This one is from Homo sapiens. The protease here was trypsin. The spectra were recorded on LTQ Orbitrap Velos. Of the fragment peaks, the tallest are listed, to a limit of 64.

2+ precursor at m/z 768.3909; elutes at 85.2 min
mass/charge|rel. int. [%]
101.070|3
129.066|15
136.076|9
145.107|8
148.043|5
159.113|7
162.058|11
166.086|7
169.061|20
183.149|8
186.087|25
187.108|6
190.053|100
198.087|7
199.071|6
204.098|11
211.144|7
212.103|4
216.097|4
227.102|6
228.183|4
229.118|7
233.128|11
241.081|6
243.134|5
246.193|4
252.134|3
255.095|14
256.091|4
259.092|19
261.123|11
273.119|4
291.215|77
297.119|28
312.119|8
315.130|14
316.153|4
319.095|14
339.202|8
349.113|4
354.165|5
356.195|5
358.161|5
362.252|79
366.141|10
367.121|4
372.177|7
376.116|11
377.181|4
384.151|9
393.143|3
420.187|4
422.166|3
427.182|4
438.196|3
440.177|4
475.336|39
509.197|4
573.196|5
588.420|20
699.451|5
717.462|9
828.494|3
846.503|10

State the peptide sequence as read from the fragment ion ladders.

Taking the precursor at m/z 768.3909 with its charge of 2+, we get a neutral mass of 1534.767 Da.

In the y series, reading runs from the C-terminus and begins at water plus a proton (19.018):
y1 291.215: +272.197 = K(+144.10)
y2 362.252: +71.037 = A
y3 475.336: +113.084 = L/I
y4 588.420: +113.084 = L/I
y5 717.462: +129.042 = E
y6 846.503: +129.041 = E
Remaining mass between the last y ion and MH+: 689.27 = a stretch of undetermined residues

From the N-terminus, the b series, with one proton (1.007) as its origin:
b1 190.053: +189.046 = M(+15.99) with the terminal +42.01
b2 319.095: +129.042 = E
b3 376.116: +57.021 = G

b 376.116 plus y 846.503 differs from the neutral mass plus two protons by 314.16 = a stretch of undetermined residues

That gives [Acetyl]-M[Oxidation]EG{314.16}EELLAK[iTRAQ4plex]; these steps do not settle the rest. L stands for leucine or isoleucine, which have the same mass.

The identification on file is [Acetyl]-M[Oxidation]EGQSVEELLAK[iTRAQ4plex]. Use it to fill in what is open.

The gap of 314.16 is QSV, calculated 314.159.
Its calculated mass is 1534.767 Da, and the precursor gives 1534.767.

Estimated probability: 99%
Identified fragments: 101.07 (imm Q), 145.11 (whole tag), 159.11 (int(SV-CO)), 162.06 (a1), 186.09 (int(GQ)), 187.11 (int(SV)), 190.05 (b1), 198.09 (int(QS-H2O)), 216.10 (int(QS)), 229.12 (int(VE)), 241.08 (int(EE-H2O)), 243.13 (int(EL)), 255.10 (b2-CH4SO), 259.09 (int(EE)), 273.12 (int(GQS)), 291.22 (y1), 297.12 (int(EGQ-H2O)), 312.12 (b3-CH4SO), 315.13 (int(EGQ)), 319.10 (b2), 354.17 (int(EEL-H2O)), 358.16 (int(VEE)), 362.25 (y2), 372.18 (int(EEL)), 376.12 (b3), 440.18 (b4-CH4SO), 475.34 (y3), 573.20 (b5-H2O), 588.42 (y4), 699.45 (y5-H2O), 717.46 (y5), 828.49 (y6-H2O), 846.50 (y6)